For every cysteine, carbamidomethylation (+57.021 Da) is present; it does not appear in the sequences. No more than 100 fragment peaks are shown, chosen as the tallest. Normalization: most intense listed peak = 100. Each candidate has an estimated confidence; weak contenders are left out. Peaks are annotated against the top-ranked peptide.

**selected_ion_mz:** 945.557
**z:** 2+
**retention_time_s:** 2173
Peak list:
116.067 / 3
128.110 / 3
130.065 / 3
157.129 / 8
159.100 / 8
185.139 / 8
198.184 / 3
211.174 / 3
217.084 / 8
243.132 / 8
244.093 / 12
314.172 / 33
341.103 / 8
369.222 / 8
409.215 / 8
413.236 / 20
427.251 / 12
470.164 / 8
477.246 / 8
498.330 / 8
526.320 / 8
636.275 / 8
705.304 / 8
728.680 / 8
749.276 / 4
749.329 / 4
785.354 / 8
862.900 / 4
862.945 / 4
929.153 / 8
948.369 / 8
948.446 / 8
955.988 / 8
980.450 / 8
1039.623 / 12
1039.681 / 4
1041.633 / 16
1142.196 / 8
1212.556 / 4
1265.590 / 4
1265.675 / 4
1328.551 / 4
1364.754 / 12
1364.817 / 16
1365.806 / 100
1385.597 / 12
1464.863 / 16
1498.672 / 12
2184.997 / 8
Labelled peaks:
y9 1039.623
b3 +ALE 314.172
b4 +L 427.251
b5 +V 526.320
a5 498.330
Top candidate: ALELVPIDPTLNLVQVR, 0.90
Calculated mass: 1889.0986 Da | Cleavages seen: 4 of 16 | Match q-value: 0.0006 | Precursor neutral mass: 1889.099 Da

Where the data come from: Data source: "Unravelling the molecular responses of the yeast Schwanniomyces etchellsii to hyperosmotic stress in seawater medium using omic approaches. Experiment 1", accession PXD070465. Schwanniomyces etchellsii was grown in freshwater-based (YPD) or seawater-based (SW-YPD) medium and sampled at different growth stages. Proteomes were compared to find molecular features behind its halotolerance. Conditions of this sample: organism: Schwanniomyces etchellsii; strain: CECT 11406; material: yeast cells. Proteolytic enzyme: trypsin. What were the spectra measured on? TripleTOF 6600+.